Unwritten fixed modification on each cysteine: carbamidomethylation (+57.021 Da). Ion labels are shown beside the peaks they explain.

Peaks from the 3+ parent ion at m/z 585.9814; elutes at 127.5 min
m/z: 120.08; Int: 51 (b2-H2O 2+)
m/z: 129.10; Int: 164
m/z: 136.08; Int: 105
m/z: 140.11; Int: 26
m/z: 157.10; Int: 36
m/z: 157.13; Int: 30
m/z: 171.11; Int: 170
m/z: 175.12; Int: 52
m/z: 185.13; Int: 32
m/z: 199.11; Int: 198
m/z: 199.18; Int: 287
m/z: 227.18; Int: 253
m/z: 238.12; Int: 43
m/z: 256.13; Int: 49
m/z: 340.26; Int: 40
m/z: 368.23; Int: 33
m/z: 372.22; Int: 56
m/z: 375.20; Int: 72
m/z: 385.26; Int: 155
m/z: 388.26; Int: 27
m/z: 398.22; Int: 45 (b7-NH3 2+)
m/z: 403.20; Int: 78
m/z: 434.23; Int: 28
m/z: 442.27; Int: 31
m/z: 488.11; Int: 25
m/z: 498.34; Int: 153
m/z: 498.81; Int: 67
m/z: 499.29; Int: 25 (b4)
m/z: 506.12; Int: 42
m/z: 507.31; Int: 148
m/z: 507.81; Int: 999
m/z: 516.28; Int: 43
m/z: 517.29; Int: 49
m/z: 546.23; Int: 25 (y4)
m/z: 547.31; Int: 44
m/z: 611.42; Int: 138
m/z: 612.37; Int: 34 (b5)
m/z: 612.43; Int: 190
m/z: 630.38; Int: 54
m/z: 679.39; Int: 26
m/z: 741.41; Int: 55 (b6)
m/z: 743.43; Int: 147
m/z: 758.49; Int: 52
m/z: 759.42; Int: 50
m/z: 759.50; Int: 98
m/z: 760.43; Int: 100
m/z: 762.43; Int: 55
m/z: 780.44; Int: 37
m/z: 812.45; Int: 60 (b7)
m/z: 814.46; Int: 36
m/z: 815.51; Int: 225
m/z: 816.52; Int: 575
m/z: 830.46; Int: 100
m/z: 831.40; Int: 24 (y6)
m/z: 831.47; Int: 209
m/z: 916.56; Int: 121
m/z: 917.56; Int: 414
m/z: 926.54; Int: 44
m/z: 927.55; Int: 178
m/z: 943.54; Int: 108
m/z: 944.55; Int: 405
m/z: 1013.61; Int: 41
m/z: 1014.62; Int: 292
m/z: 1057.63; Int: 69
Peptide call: KQELLEALTK[Propionyl]HFQD (tentative, 40%) / none of these (tentative, 60%)
Measured neutral mass: 1754.922 Da

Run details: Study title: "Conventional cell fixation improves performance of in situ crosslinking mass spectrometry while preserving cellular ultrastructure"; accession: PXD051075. The study covers Escherichia coli and Homo sapiens. Experimental condition: strain: A549; material: cells; treatment: no fixation; dose: 1 mM labeling reagent; time: 30 min labeling; medium: Ham's F-12K with 10% FBS. The proteins had been digested by trypsin. Spectra were acquired by HCD fragmentation; the instrument was Orbitrap Eclipse.